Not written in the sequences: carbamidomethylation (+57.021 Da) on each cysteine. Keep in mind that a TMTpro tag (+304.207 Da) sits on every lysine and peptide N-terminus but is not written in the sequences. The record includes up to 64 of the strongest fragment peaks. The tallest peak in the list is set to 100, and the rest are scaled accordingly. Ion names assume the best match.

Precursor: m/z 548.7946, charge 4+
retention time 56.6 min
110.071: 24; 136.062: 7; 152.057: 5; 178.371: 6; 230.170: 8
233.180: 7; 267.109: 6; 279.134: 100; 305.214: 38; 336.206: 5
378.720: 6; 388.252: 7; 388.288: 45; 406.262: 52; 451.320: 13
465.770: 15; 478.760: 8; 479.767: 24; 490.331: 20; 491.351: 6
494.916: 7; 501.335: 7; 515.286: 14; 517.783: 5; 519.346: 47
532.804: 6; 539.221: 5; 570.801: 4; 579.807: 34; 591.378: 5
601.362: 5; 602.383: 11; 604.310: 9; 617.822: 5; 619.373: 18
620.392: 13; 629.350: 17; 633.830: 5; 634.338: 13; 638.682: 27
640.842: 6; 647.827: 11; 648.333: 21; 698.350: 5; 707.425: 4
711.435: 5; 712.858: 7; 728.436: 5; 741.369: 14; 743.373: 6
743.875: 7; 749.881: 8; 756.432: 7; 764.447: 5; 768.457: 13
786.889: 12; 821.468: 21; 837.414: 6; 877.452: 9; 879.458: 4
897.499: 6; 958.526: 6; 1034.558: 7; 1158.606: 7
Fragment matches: y2 (279.134); y3 (711.435); y4 (768.457); y5 (897.499); y6 (1034.558); y6++ (517.783); y8++ (617.822); y11++ (743.373); y12++ (786.889); y13++ (837.414); b1 (406.262); b2 (519.346); b3 (620.392); b4 (707.425); b5 (764.447); b6 (821.468); b7 (958.526); b7++ (479.767); b8++ (515.286); b9 (1158.606); b9++ (579.807); b10++ (648.333); b11++ (712.858); b12++ (741.369); b13+++ (638.682); b2-H2O (501.335); b3-H2O (602.383); b9-H2O++ (570.801); a2 (491.351); int EH (267.109); int GK (490.331); int EGK-H2O (601.362); int EGK (619.373); int HEGK (756.432); immonium H (110.071); whole tag (305.214); y11++ 13C (743.875)
Sequence: TLTSGGHAEHEGKPY (99%)
Elemental formula: C84[13C]14H152N22[15N]4O30; Matched intensity: 71%; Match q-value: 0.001; Species: Mus musculus; Cleavage: one end was not made by the enzyme

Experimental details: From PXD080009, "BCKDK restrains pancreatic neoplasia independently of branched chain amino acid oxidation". The analysed material came from Mus musculus. Sample details: material: pancreas tissue; extract: phosphopeptide enrichment (Fe-NTA). Digestion was done with trypsin. Tandem mass spectra were obtained on Orbitrap Fusion Lumos by means of HCD fragmentation.